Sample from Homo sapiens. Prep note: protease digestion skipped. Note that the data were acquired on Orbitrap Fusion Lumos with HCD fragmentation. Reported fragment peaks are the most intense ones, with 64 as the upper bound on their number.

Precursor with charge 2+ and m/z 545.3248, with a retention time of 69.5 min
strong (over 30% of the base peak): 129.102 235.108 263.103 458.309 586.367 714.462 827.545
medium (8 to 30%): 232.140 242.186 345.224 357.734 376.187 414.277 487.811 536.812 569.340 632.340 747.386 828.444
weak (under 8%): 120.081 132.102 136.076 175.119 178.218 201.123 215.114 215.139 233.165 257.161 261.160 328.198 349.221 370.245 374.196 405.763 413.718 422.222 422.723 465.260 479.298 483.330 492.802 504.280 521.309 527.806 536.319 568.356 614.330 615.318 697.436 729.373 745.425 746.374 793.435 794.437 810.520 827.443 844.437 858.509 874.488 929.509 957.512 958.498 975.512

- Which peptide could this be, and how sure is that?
  DFLKQIIGR
Reliability: almost certain, 99%

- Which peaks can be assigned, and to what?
  120.081 = imm F | 175.119 = y1 | 215.114 = y2-NH3 | 232.140 = y2 | 233.165 = int(FL-CO) | 235.108 = a2 | 242.186 = int(LK) | 257.161 = int(KQ) | 261.160 = int(FL) | 263.103 = b2 | 328.198 = y3-NH3 | 345.224 = y3 | 349.221 = y6-NH3^2 | 357.734 = y6^2 | 370.245 = int(LKQ) | 376.187 = b3 | 405.763 = y7-NH3^2 | 414.277 = y7^2 | 458.309 = y4 | 479.298 = y8-NH3^2 | 483.330 = int(LKQI) | 487.811 = y8^2 | 504.280 = b4 | 536.319 = p-H2O^2 | 536.812 = p-NH3^2 | 569.340 = y5-NH3 | 586.367 = y5 | 614.330 = b5-H2O | 615.318 = b5-NH3 | 632.340 = b5 | 697.436 = y6-NH3 | 714.462 = y6 | 745.425 = b6 | 810.520 = y7-NH3 | 827.545 = y7 | 858.509 = b7

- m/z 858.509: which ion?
  Identity of m/z 858.509: b7 - the first 7 residues (DFLKQII), charge 1+.

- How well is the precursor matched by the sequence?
  The calculated m/z comes out at 545.3244, for an error of +0.8 ppm.

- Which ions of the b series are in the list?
  b2, b3, b4, b5, b6 and b7.